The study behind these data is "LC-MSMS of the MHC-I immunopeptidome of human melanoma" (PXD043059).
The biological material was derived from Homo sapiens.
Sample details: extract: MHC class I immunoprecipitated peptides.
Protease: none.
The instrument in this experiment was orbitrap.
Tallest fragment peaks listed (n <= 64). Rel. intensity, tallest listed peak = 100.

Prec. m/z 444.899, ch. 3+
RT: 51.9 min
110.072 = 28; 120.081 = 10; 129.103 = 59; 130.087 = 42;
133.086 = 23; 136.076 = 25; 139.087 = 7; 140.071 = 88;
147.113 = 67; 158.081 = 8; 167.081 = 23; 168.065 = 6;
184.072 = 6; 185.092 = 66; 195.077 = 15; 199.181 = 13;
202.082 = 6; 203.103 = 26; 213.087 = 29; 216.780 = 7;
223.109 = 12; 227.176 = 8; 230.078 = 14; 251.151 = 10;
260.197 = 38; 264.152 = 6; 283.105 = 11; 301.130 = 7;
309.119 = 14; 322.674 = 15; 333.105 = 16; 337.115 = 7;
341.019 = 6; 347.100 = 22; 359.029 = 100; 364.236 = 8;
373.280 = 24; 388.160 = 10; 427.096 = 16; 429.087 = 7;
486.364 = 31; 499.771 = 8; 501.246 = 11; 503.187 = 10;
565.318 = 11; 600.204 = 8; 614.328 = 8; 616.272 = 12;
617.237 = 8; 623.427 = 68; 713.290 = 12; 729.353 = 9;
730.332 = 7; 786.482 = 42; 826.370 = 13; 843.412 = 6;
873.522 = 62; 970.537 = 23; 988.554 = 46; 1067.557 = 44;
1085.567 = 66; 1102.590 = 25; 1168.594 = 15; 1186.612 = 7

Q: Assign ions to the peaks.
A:
y5: 623.43
y1: 147.11
y9-NH3: 1085.57
y7: 873.52
y1-H2O: 129.10
y8: 988.55
y1-NH3: 130.09
y6: 786.48
y2: 260.20
y4: 486.36
b2-H2O: 213.09
immonium H: 110.07
a2: 203.10
immonium Y: 136.08
y9: 1102.59
y3: 373.28
y8-H2O: 970.54
internal ND: 230.08
internal II-CO: 199.18
internal SYHI: 501.25
internal SYH: 388.16
internal DSYH: 503.19
internal HI: 251.15
internal HII: 364.24
internal II: 227.18
y10-NH3: 1186.61
internal YH: 301.13
internal ND-CO: 202.08

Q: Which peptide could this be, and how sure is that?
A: ETNDSYHIILK - 99%

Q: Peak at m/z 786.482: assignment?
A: Assignment for m/z 786.482: y6, i.e. the last 6 residues (YHIILK), charge 1+.